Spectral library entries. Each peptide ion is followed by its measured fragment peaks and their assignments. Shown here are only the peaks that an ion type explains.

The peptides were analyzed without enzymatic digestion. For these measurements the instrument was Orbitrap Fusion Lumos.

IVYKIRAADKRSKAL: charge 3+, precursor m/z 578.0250
185.164 [9] "a2"
213.159 [4] "b2"
702.460 [14] "y6"
1030.601 [6] "b9"
1228.743 [4] "y11"
1339.812 [1] "y12-NH3"
1356.838 [11] "y12"
1502.882 [8] "y13-NH3"
1519.902 [100] "y13"
1529.930 [3] "b13"
1600.952 [4] "b14"
1618.970 [45] "y14"
1732.052 [68] "precursor"
Match probability: 99%